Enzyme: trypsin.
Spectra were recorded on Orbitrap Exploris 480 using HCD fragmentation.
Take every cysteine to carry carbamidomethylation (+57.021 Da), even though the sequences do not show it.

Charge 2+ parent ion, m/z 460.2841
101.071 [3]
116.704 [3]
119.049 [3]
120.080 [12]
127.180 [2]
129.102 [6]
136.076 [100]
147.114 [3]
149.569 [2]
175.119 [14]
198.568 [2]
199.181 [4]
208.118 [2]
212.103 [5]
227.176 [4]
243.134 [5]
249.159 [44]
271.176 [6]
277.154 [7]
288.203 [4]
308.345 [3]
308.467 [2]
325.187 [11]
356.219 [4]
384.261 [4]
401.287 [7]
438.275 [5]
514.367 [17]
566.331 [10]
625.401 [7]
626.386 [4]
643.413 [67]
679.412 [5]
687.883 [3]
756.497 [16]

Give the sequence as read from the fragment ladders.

A neutral mass of 918.554 Da follows from the precursor at m/z 460.2841 with charge 2+.

y ladder (C-terminus first), start = water + proton (19.018):
y1 175.119: +156.101 = R
y2 288.203: +113.084 = L/I
y3 401.287: +113.084 = L/I
y4 514.367: +113.080 = L/I
y5 643.413: +129.046 = E
y6 756.497: +113.084 = L/I
What is left from the last y ion to MH+: 163.06 = Y

It matches YLEILLR, which is 918.554 Da by calculation. Caveat: nothing in these steps tells L from I.

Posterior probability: 0.99
Ions assigned:
ion	m/z
immonium Y	136.076
y1	175.119
internal IL-CO	199.181
internal IL	227.176
internal LE	243.134
a2	249.159
y2-NH3	271.176
b2	277.154
y2	288.203
internal LEI	356.219
y3-NH3	384.261
y3	401.287
y4	514.367
y5-H2O	625.401
y5-NH3	626.386
y5	643.413
y6	756.497